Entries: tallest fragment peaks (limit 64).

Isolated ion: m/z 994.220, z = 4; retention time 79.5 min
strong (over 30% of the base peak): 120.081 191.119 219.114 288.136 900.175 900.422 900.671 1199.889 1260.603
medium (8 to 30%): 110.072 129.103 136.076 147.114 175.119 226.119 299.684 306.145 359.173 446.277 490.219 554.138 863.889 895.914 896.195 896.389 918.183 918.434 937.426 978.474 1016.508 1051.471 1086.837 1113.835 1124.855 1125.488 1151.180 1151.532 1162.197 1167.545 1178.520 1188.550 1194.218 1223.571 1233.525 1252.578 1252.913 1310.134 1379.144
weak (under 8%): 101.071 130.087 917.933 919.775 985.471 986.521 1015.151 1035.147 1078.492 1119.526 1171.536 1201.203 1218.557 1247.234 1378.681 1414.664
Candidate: AFSAPQNSESQAHVSGGGDDSSRPTVWYHETLEWLK (90%)
PTMs: none | Calculated mass: 3972.8303 Da | Matched intensity: 52% | From protein: DNA mismatch repair protein Msh6 (MSH6, P52701) | Measured neutral mass: 3972.851 Da
Fragment ions: imm. Q = 101.071; imm. H = 110.072; imm. F = 120.081; y1-18 = 129.103; y1-17 = 130.087; imm. Y = 136.076; y1 = 147.114; a2 = 191.119; b2 = 219.114; int(PQ) = 226.119; b3-18 = 288.136; b3 = 306.145; b4-18 = 359.173; y3 = 446.277; y33^4 = 917.933; y33^4 iso1 = 918.183; y33^4 iso2 = 918.434; y16^2 = 1016.508; y29^3 = 1086.837; y30^3 = 1124.855; y19-17^2 = 1151.532; y31^3 = 1167.545; y20^2 = 1188.550; y32^3 = 1199.889; b12 = 1218.557; y33^3 = 1223.571; y34^3 = 1252.578; y34^3 iso1 = 1252.913; y22^2 = 1260.603; y23^2 = 1310.134; y24^2 = 1378.681

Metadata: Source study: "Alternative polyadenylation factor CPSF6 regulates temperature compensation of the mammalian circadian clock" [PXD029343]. Origin (species): Homo sapiens. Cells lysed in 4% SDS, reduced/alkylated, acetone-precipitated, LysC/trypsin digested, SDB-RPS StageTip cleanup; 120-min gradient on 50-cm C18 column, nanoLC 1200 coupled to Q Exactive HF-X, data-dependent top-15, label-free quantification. Conditions of this sample: strain: U-2 OS; material: cells. The digest was prepared with trypsin. Fragmented by HCD.